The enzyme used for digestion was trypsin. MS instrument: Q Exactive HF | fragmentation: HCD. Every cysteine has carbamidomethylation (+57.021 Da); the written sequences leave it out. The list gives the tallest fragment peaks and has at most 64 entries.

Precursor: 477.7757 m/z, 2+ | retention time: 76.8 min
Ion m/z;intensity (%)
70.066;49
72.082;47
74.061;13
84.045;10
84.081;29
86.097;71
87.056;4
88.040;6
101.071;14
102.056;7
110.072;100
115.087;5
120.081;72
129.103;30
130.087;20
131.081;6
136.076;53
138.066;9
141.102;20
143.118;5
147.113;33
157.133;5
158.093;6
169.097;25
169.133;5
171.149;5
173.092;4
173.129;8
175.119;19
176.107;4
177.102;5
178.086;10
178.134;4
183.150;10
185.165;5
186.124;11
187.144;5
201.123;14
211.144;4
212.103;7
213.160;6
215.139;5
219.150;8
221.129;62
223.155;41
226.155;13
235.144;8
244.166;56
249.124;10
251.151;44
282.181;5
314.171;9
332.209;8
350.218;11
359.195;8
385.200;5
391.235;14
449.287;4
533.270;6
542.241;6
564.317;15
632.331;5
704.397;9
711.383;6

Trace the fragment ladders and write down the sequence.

Neutral precursor mass: 953.537 Da, from m/z 477.7757 at charge 2+.

For the y series, read from the C-terminus and start from water plus a proton (19.018):
y1 147.113: +128.095 = K
y2 244.166: +97.053 = P
y3 391.235: +147.069 = F
y 704.397: +313.162 = residues not identified by this step
Remaining mass between the last y ion and MH+: 250.15 = perhaps H + L/I (order unknown)

b ladder as read from the N-terminus, with a proton (1.007) as the base:
b2 251.151: +250.144 = perhaps H + L/I (order unknown)
b3 350.218: +99.067 = V
b4 449.287: +99.069 = V
b5 564.317: +115.030 = D
b6 711.383: +147.066 = F
Remainder from the last b ion to MH+ minus water: 225.15 = perhaps K + P (order unknown)

From these steps alone: <gap 250.144>VVDFPK.

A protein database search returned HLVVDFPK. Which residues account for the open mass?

250.144 Da is HL, whose residues add up to 250.143.
Calculated mass 953.533 Da; observed 953.537 Da.

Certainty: 99%
Interpreted peaks:
- immonium H, 110.072
- immonium F, 120.081
- immonium L/I, 86.097
- y2, 244.166
- immonium P, 70.066
- immonium V, 72.082
- b2, 251.151
- a2, 223.155
- y1, 147.113
- y1-18, 129.103
- immonium K-17, 84.081
- y1-17, 130.087
- b5, 564.317
- y3, 391.235
- y2-18, 226.155
- b3, 350.218
- y6, 704.397
- int. VVD, 314.171
- b3-18, 332.209
- int. LV, 213.160
- b6, 711.383
- immonium D, 88.040
- int. LV-28, 185.165
- b4, 449.287